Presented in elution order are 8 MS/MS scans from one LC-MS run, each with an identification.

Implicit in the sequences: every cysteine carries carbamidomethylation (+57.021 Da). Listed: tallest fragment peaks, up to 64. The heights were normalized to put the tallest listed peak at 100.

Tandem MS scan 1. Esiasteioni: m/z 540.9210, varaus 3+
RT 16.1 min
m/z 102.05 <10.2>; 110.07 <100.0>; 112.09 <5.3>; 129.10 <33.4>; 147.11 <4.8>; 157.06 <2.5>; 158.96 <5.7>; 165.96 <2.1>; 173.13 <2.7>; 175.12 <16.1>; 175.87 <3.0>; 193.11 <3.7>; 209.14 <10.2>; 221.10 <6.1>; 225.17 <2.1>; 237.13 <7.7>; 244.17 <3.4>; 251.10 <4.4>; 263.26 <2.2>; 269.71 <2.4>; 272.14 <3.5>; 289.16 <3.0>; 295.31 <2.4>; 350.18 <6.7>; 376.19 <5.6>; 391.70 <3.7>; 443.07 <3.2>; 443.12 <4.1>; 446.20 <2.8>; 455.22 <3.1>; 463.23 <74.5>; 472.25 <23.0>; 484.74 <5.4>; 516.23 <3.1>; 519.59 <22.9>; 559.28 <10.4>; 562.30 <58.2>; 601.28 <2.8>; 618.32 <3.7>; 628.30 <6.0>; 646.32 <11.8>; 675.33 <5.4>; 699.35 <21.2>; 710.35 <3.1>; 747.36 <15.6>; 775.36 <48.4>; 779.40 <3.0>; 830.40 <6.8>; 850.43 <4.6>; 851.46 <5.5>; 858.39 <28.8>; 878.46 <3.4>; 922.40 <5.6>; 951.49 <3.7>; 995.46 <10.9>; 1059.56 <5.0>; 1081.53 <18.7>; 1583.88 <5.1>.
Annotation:
110.07,H immonium
463.23,y4
562.30,y5
775.36,b7
858.39,b8-CH4SO
472.25,b4
519.59,precursor-CH4SO(3+)
699.35,y6
175.12,y1
747.36,a7
646.32,b6
995.46,b9-CH4SO
559.28,b5
102.05,E immonium
209.14,internal-HV-CO
237.13,internal-HV
350.18,y6(2+)
376.19,y3
922.40,b8
112.09,R-NH3 immonium
618.32,a6
272.14,y2-NH3
455.22,b4-NH3
289.16,y2
446.20,y4-NH3
Plausible peptides: {"RLSDSSEM(ox)HVSSNR": "99%"}
Neutral mass: 1619.741 Da

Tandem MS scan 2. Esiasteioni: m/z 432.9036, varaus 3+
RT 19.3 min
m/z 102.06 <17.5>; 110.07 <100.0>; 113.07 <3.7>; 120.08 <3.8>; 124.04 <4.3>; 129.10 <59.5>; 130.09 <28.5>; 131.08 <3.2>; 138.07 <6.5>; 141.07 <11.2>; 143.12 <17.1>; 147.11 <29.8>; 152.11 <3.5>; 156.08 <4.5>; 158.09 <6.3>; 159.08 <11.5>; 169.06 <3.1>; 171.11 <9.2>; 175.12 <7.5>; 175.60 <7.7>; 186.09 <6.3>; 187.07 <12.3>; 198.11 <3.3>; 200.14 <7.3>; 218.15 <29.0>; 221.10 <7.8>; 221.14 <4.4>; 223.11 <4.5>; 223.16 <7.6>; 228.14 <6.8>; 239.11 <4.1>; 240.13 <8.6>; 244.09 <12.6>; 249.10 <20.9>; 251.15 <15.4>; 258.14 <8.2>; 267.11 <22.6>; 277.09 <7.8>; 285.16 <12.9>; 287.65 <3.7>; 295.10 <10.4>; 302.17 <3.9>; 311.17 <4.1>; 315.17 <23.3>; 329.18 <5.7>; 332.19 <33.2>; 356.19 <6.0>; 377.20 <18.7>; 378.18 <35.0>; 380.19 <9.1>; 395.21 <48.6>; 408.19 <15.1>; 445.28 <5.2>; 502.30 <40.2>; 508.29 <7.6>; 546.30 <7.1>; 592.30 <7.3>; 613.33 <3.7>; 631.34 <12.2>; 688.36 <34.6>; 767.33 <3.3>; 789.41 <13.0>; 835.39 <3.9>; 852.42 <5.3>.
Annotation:
110.07,H immonium
129.10,y1-H2O
395.21,b3
502.30,y5
378.18,b3-NH3
688.36,y7
332.19,y3
147.11,y1
218.15,y2
130.09,y1-NH3
315.17,y3-NH3
267.11,internal-EH
249.10,internal-EH-H2O
377.20,b3-H2O
102.06,E immonium
143.12,internal-GL-CO
251.15,internal-HL
789.41,y8
285.16,internal-GLN
244.09,internal-GEG
187.07,internal-GE
631.34,y6
159.08,internal-TG
141.07,internal-TG-H2O
171.11,internal-GL
380.19,internal-EHL
240.13,b2-H2O
258.14,b2
223.16,internal-HL-CO
508.29,b4
592.30,b5-NH3
200.14,y2-H2O
228.14,internal-LN
186.09,internal-NA
158.09,internal-NA-CO
356.19,internal-GLNA
852.42,b8
445.28,y4
239.11,internal-EH-CO
835.39,b8-NH3
613.33,y6-H2O
198.11,b3(2+)
131.08,internal-TG-CO
169.06,internal-GE-H2O
Plausible peptides: {"KEHLTGEGLNAK": "99%"}
Neutral mass: 1295.689 Da

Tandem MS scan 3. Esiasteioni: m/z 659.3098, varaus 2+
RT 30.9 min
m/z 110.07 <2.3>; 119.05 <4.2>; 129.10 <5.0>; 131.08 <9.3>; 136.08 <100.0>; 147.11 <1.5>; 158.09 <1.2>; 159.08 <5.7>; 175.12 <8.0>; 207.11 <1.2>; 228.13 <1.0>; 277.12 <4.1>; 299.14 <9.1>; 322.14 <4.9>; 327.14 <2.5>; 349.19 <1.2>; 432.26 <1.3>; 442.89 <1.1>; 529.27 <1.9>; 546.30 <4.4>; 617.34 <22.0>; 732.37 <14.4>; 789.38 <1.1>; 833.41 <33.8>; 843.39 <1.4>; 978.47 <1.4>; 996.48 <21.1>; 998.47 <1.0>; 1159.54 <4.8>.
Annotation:
136.08,Y immonium
833.41,y8
617.34,y6
996.48,y9
732.37,y7
131.08,a2
299.14,internal-YY-CO
175.12,y1
159.08,b2
322.14,b3
1159.54,y10
546.30,y5
327.14,internal-YY
529.27,y5-NH3
978.47,y9-H2O
432.26,y4
158.09,y1-NH3
Plausible peptides: {"SAYYTDANTGVR": "99%"}
Neutral mass: 1316.605 Da

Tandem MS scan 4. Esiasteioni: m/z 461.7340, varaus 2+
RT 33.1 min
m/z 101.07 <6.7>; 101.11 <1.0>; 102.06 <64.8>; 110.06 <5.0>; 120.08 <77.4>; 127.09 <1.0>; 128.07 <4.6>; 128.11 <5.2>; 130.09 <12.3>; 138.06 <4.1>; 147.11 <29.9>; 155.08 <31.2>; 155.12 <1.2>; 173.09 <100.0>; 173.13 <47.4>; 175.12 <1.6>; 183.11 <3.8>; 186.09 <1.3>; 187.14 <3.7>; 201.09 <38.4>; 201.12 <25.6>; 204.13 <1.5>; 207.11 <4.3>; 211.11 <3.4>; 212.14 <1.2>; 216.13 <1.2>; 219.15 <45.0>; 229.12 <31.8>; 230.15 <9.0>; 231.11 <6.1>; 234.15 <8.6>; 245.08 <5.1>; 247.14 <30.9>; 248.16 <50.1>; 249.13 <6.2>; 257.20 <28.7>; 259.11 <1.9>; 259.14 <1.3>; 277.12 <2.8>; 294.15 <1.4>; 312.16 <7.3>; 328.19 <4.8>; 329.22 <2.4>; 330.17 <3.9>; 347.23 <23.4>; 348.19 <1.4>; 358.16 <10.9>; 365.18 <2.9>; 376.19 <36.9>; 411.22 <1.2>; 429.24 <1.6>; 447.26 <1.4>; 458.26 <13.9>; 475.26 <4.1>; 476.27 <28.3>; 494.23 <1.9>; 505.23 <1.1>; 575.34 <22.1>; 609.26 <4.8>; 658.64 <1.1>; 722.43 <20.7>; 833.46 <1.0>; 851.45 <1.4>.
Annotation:
102.06,E immonium
173.13,a2
147.11,y1
201.12,b2
130.09,y1-NH3
234.15,y2
609.26,y5
183.11,b2-H2O
365.18,y3
494.23,y4
429.24,b4
216.13,y2-H2O
411.22,b4-H2O
101.11,K immonium
Plausible peptides: {"TVIDEMSK": "99%"}
Neutral mass: 921.453 Da

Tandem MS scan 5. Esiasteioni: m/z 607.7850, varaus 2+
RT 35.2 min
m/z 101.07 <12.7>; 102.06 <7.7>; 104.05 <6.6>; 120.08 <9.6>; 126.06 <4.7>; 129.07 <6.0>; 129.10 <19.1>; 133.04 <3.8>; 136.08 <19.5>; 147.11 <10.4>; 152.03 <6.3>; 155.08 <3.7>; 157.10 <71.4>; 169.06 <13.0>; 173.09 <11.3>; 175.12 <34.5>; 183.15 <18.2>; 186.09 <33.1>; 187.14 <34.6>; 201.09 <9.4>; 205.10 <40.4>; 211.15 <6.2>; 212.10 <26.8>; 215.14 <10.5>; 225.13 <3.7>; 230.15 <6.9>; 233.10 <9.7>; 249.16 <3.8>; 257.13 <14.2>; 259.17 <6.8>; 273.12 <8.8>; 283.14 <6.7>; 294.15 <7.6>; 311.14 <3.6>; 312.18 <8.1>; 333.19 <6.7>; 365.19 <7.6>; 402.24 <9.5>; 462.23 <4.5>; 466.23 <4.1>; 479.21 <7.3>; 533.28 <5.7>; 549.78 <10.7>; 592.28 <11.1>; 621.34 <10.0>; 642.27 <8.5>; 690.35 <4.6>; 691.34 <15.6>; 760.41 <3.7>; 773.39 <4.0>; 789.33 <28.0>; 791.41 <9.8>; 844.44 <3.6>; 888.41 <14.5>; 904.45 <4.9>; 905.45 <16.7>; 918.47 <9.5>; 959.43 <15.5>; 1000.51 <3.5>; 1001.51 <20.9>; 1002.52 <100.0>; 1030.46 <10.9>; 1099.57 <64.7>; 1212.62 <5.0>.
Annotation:
205.10,a2
129.10,y1-H2O
147.11,y1
233.10,b2
402.24,y4-CH4SO
365.19,y3
294.15,y2
230.15,y2-CH4SO
104.05,M immonium
533.28,y5-CH4SO
466.23,y4
760.41,y7-CH4SO
Plausible peptides: {"TMSANLMTAM(ox)K": "90%"}
Neutral mass: 1213.555 Da

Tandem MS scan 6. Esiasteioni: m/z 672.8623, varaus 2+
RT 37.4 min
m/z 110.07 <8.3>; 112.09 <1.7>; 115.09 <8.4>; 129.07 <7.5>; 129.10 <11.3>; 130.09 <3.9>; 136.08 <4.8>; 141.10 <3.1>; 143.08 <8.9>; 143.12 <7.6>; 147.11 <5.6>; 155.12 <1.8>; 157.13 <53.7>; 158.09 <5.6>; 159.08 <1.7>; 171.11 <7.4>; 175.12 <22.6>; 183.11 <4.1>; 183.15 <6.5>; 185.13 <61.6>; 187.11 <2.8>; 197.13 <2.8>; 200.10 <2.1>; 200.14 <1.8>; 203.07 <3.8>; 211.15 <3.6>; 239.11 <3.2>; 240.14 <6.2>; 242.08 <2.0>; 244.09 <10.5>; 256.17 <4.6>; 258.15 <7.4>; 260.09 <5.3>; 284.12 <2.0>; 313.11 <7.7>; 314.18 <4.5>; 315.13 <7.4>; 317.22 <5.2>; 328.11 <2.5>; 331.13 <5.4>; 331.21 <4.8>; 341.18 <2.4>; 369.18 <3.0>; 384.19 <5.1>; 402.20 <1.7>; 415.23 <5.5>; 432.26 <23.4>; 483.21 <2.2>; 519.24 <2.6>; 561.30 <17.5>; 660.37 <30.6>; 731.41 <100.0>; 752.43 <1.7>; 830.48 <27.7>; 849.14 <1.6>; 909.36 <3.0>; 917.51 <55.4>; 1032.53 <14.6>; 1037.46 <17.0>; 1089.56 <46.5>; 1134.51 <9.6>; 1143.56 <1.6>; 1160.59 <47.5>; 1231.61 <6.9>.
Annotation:
731.41,y7
185.13,b2
917.51,y9
157.13,a2
1160.59,y12
1089.56,y11
660.37,y6
830.48,y8
432.26,y4
175.12,y1
561.30,y5
1032.53,y10
244.09,internal-AGD
143.08,internal-AA
115.09,internal-AA-CO
143.12,internal-VA-CO
129.07,internal-AG
315.13,internal-AAGD
171.11,internal-VA
258.15,internal-SVA
240.14,internal-SVA-H2O
158.09,y1-NH3
415.23,y4-NH3
331.13,internal-AGDS
260.09,internal-GDS
331.21,y3
256.17,b3
314.18,y3-NH3
203.07,internal-DS
187.11,internal-SV
200.10,internal-AAG
242.08,internal-GDS-H2O
112.09,R-NH3 immonium
159.08,internal-TG
1143.56,y12-NH3
Plausible peptides: {"LAAGDSVAVETGVR": "99%"}
Neutral mass: 1343.710 Da

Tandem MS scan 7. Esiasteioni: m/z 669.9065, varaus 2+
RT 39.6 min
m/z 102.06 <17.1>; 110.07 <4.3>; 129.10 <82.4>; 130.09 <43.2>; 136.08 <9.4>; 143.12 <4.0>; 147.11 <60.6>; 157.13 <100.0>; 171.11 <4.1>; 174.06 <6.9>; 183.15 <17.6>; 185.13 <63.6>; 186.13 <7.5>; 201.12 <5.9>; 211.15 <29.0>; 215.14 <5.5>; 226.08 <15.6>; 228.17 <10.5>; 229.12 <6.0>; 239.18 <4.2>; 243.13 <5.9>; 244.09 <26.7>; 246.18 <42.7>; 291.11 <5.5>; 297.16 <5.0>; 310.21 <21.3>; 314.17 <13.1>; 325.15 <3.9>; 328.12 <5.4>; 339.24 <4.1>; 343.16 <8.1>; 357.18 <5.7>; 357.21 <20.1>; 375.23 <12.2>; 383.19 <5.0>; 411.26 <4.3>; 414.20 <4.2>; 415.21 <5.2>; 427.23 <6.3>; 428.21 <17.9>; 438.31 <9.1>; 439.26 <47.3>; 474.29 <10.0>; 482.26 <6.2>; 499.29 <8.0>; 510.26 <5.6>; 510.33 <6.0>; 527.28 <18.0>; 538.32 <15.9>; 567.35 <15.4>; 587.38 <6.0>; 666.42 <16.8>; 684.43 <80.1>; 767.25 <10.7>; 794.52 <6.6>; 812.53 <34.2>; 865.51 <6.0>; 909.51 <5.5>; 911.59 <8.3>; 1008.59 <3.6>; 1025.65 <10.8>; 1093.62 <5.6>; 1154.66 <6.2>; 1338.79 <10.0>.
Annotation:
157.13,a2
129.10,y1-H2O
684.43,y6
185.13,b2
147.11,y1
439.26,internal-PLVE
130.09,y1-NH3
246.18,y2
812.53,y7
211.15,internal-PL
244.09,internal-EN
310.21,internal-PLV
357.21,y3-H2O
527.28,b5
428.21,b4
183.15,internal-PL-CO
102.06,E immonium
666.42,y6-H2O
538.32,internal-PLVEV
226.08,internal-EN-H2O
314.17,b3
375.23,y3
1025.65,y9
228.17,y2-H2O
474.29,y4
1338.79,precursor
911.59,y8
343.16,internal-ENV
499.29,a5
794.52,y7-H2O
1154.66,y10
865.51,b8
587.38,y5
229.12,internal-VE
201.12,internal-VE-CO
243.13,internal-LE
357.18,internal-LEN
510.26,b5-NH3
1093.62,b10
215.14,internal-LE-CO
339.24,internal-KPL
325.15,internal-ENV-H2O
Plausible peptides: {"ALENVKPLVEVK": "99%"}
Neutral mass: 1337.798 Da

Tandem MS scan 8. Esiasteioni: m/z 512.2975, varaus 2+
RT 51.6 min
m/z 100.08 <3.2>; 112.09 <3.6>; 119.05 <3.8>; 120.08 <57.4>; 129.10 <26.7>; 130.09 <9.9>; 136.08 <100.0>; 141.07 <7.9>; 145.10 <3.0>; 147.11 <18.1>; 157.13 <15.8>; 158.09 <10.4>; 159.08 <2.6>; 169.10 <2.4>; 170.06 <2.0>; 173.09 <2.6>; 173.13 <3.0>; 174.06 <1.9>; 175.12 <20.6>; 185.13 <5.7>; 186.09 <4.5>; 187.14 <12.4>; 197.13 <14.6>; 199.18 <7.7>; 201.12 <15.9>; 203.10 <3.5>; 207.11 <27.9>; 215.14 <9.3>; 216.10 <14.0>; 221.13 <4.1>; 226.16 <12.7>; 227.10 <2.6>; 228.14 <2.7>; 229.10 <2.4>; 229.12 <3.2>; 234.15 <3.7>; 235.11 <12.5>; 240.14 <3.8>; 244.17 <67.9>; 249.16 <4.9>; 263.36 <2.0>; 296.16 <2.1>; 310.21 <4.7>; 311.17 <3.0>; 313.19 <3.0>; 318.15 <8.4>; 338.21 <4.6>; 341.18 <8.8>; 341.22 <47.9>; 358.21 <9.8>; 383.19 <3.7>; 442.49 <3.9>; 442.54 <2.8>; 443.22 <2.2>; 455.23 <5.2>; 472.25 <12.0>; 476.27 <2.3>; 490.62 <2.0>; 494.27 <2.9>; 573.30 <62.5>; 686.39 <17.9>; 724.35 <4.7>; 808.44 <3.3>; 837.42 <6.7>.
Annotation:
244.17,y2
573.30,y5
207.11,b2-H2O
129.10,y1-H2O
147.11,y1
686.39,y6
197.13,a2
226.16,y2-H2O
472.25,y4
130.09,y1-NH3
358.21,y3
341.18,y3-NH3
455.23,y4-NH3
310.21,a3
338.21,b3
443.22,internal-ITNN
Plausible peptides: {"(pyro)-QLIITNNPK": "99%"}
Neutral mass: 1022.580 Da

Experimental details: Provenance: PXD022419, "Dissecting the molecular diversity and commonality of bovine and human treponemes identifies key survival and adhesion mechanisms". Sample details: organism: Treponema sp. T19; material: cell pellet. Peptides were produced with trypsin as the protease. The peptides were measured on Q Exactive.